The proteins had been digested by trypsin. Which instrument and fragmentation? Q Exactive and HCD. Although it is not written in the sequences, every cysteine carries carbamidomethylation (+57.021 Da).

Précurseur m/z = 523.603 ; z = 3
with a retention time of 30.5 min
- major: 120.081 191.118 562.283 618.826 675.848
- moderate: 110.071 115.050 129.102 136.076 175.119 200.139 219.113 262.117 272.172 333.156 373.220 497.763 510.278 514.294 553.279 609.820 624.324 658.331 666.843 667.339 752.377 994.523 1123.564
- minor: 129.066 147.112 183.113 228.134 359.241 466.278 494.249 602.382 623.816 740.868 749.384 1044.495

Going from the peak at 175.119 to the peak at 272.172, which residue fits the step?
The spacing of 97.053 matches proline (P), whose residue mass is 97.053.

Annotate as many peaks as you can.
- 175.119: y1 +R
- 272.172: y2 +P
- 373.220: y3 +T
- 510.278: y4 +H
- 624.324: y5 +N
- 752.377: y6 +Q
- 994.523: y7 +K[+114.0429]
- 497.763: y7^2
- 1123.564: y8 +E
- 562.283: y8^2
- 618.826: y9^2 +L
- 675.848: y10^2 +N
- 749.384: y11^2 +F
- 219.113: b2 +AF
- 333.156: b3 +N
- 553.279: y8-18^2
- 609.820: y9-18^2
- 666.843: y10-18^2
- 667.339: y10-17^2
- 740.868: y11-17^2
- 191.118: a2
- 200.139: int. NL-28
- 228.134: int. NL
- 262.117: int. FN
- 110.071: Imm-H
- 120.081: Imm-F

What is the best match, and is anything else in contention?
AFNLEK[+114.0429]QNHTPR (confident, 99%)

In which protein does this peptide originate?
Non-POU domain-containing octamer-binding protein (Nono, Q99K48), residues 6 to 17.

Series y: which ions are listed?
y1, y2, y3, y4, y5, y6, y7, y8, y9, y10 and y11.